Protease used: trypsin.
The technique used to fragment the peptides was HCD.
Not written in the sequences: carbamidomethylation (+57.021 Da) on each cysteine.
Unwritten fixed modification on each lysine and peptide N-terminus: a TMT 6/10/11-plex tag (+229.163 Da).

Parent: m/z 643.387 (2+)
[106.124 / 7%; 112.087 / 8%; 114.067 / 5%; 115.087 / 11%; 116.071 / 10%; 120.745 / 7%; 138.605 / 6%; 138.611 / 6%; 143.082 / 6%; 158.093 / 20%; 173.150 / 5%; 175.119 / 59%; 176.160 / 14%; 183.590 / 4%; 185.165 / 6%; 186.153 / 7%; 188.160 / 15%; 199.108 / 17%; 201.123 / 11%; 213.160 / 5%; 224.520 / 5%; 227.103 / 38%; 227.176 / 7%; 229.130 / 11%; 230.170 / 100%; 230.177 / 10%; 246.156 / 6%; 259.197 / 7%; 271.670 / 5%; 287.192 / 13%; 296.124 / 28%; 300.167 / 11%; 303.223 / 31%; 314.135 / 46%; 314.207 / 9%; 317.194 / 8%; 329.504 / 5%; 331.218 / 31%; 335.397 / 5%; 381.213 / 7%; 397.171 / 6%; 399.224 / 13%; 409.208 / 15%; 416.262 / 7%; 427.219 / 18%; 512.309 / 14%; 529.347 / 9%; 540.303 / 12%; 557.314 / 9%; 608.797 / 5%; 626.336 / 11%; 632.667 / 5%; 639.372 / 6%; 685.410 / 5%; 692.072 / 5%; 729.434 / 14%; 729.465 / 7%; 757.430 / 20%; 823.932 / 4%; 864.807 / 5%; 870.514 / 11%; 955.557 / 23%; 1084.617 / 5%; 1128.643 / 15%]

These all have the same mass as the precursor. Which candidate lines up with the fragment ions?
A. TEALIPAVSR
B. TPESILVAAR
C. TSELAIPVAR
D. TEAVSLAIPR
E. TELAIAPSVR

The peptide is TPESILVAAR (B). Looking at matched b and y ions, we get 3 for A, 11 for B, 4 for C, 3 for D and 3 for E.

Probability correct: 99%
Fragment ions:
imm R-NH3	112.087
y1-NH3+	158.093
y1+	175.119
y2-NH3+	229.130
intact tag	230.170
y2+	246.156
internal-PES-H2O	296.124
y3-NH3+	300.167
a1+	303.223
internal-PES	314.135
internal-SIL	314.207
y3+	317.194
b1+	331.218
y4+	416.262
internal-PESI	427.219
y5+	529.347
internal-PESIL	540.303
b3+	557.314
b4-H2O+	626.336
internal-PESILV	639.372
a5+	729.434
y7+	729.465
b5+	757.430
b6+	870.514
y9+	955.557